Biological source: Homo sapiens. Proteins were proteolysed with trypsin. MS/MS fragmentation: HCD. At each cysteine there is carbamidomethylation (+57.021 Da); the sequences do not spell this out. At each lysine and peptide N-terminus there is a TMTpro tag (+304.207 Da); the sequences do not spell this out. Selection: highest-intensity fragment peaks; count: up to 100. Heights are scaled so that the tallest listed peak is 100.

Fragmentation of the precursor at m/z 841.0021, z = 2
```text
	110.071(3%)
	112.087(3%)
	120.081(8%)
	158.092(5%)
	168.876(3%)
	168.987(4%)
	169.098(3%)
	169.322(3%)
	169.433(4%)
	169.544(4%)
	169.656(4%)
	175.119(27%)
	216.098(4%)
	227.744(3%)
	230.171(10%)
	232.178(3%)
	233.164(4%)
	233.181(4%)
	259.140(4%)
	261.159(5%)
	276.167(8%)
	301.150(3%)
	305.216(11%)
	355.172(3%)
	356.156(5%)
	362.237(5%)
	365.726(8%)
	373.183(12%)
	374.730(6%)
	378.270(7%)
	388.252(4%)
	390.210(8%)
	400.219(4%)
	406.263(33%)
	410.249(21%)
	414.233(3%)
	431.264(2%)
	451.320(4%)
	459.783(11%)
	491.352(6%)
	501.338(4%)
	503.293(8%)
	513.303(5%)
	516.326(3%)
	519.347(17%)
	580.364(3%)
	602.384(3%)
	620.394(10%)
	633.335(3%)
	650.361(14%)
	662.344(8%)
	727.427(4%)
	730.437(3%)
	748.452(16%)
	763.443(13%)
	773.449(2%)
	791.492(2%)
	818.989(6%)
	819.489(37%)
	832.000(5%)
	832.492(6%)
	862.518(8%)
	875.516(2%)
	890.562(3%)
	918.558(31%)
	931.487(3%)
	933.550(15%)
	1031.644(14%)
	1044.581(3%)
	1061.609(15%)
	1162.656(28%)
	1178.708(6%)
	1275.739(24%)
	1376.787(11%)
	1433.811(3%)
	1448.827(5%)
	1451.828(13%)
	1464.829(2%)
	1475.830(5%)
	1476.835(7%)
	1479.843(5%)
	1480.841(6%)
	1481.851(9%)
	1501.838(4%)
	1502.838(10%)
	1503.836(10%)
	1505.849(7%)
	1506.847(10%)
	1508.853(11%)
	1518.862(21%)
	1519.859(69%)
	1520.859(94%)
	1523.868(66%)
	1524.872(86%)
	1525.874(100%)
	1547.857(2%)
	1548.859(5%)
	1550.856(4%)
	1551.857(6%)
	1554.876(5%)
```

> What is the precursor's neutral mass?
1679.990 Da, calculated as (m/z − 1.00728) × 2.

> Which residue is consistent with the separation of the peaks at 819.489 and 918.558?
It works out to 99.069, which fits valine (V) (residue mass 99.068).

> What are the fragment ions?
y1 +R (175.119); y2 +T (276.167); y3 +N (390.210); y4 +I (503.293); y5 +F (650.361); y6 +I (763.443); y7 +V (862.518); y8 +A (933.550); y9 +Q (1061.609); y10 +T (1162.656); y11 +I (1275.739); b1 +T (406.263); b2 +I (519.347); b3 +T (620.394); b4 +Q (748.452); b5 +A (819.489); b6 +V (918.558); b7 +I (1031.644); b8 +F (1178.708); y1-NH3 (158.092); y2-NH3 (259.140); y3-NH3 (373.183); y5-NH3 (633.335); y9-NH3 (1044.581); b2-H2O (501.338); b3-H2O (602.384); b4-H2O (730.437); a1 (378.270); a2 (491.352); a5 (791.492); a6 (890.562); prec-H2O++ (832.000); prec-NH3++ (832.492); TQA internal (301.150); TQAV internal (400.219); ITQA internal (414.233); AVIF internal (431.264); R-NH3 immonium (112.087); F immonium (120.081); tag ion (305.216)

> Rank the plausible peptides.
TITQAVIFINTR
Posterior probability: 95%

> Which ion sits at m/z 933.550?
The peak at m/z 933.550 is y8: the last 8 residues (AVIFINTR), charge 1+.

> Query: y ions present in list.
y1, y2, y3, y4, y5, y6, y7, y8, y9, y10 and y11.

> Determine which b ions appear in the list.
b1, b2, b3, b4, b5, b6, b7 and b8.

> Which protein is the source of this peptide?
Eukaryotic initiation factor 4A-I (EIF4A1, P60842), residues 271 to 282 (not unique: other genes encoding it, 1).